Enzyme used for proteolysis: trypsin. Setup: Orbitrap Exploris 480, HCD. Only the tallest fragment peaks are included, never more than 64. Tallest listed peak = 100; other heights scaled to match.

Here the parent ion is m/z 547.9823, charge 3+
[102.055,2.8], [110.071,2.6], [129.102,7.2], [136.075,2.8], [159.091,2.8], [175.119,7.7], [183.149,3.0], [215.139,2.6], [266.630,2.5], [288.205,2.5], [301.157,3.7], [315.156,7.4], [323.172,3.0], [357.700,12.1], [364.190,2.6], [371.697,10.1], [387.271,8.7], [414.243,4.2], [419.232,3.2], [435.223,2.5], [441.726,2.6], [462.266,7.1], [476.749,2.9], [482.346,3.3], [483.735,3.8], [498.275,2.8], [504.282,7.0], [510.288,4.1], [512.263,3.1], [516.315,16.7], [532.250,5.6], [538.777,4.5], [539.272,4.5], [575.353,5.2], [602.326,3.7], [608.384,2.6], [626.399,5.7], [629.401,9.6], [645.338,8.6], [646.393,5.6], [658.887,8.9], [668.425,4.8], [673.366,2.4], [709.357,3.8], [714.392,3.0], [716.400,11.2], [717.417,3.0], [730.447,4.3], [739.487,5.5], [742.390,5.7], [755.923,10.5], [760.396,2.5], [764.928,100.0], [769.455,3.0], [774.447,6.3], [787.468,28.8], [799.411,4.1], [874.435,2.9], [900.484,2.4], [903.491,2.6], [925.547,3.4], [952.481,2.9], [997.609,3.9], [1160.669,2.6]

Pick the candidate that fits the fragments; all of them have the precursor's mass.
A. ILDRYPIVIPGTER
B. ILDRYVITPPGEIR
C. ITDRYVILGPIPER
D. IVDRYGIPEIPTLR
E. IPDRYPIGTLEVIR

E.

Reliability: near certain
Explained peaks: 175.119: y1 +R; 288.205: y2 +I; 387.271: y3 +V; 516.315: y4 +E; 629.401: y5 +L; 730.447: y6 +T; 787.468: y7 +G; 997.609: y9 +PI; 1160.669: y10 +Y; 658.887: y11^2+ +R; 716.400: y12^2+ +D; 764.928: y13^2+ +P; 510.288: y13^3+; 645.338: b5; 323.172: b5^2+; 742.390: b6 +P; 371.697: b6^2+; 769.455: y7-H2O; 755.923: y13-H2O^2+; 419.232: b7-H2O^2+; 498.275: b9-H2O^2+; 183.149: a2; 714.392: a6; 215.139: TL internal; 532.250: PDRY internal; 102.055: E immonium; 136.075: Y immonium
Likely also present: RVLLGSLEGAAITSVR [z=3] - 462.266: y4; 482.346: b4; 575.353: y5; 626.399: b6; 646.393: y6; 739.487: b7; 774.447: y8; 903.491: y9; 925.547: b9